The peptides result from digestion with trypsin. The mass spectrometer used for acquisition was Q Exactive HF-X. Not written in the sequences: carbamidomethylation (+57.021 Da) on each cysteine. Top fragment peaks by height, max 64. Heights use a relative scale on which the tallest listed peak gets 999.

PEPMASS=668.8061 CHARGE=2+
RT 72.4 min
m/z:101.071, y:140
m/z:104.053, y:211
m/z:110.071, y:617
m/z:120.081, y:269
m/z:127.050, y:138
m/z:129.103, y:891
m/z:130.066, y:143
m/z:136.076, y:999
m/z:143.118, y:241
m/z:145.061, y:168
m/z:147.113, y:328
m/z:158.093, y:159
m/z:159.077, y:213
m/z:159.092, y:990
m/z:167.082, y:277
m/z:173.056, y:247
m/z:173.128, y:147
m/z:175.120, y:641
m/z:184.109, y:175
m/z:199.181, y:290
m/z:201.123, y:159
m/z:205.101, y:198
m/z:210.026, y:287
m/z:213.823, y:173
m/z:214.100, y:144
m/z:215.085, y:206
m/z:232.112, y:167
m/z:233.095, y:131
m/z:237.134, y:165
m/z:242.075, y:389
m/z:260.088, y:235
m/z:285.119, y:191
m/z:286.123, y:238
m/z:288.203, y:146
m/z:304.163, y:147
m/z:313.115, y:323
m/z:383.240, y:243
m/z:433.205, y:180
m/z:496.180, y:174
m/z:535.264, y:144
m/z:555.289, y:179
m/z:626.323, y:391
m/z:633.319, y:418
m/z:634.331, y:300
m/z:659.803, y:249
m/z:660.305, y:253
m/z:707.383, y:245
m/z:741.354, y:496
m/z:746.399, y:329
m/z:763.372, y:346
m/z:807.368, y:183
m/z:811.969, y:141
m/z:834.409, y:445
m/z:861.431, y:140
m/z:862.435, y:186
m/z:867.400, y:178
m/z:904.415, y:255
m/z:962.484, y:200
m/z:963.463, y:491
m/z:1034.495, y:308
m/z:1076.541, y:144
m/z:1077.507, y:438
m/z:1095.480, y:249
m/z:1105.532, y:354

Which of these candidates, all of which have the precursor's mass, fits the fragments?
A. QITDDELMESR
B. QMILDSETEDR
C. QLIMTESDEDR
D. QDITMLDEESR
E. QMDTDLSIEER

Answer: E
Matching the b and y ions to the spectrum gives 2 for A, 2 for B, 2 for C, 1 for D and 9 for E.

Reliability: 99%
Annotation: 175.120 y1; 1077.507 y9; 633.319 y5; 746.399 y6; 904.415 b8; 660.305 p-NH3++; 659.803 p-H2O++; 104.053 imm M; 962.484 y8; 433.205 y3; 232.112 a2; 158.093 y1-NH3; 304.163 y2; 101.071 a1; 861.431 y7